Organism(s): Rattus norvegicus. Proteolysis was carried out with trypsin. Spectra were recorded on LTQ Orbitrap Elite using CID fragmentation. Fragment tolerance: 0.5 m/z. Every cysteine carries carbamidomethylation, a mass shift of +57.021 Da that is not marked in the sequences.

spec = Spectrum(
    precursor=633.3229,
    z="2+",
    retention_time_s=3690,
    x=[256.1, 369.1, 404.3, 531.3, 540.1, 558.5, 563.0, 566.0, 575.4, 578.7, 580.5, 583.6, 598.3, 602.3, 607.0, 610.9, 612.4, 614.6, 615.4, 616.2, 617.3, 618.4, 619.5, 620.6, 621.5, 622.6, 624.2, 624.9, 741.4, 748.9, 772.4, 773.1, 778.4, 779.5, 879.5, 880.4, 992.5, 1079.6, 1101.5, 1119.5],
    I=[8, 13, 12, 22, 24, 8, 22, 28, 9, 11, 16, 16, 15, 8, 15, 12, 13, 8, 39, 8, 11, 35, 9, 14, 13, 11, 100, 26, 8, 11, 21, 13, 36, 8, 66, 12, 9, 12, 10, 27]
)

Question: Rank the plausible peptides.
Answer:
- DASLTCTLSGLK, 0.99

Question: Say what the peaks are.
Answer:
* 256.1 = b_3-H2O+
* 369.1 = b_4-H2O+
* 404.3 = y_4+
* 618.4 = y_6+
* 619.5 = y_6+ isotope
* 624.2 = precursor-H2O++
* 778.4 = y_7+
* 779.5 = y_7+ isotope
* 879.5 = y_8+
* 880.4 = y_8+ isotope
* 992.5 = y_9+
* 1079.6 = y_10+
* 1101.5 = b_11-H2O+
* 1119.5 = b_11+

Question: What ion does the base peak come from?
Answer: The identity of the m/z 624.2 peak is precursor-H2O++: the whole peptide after loss of water.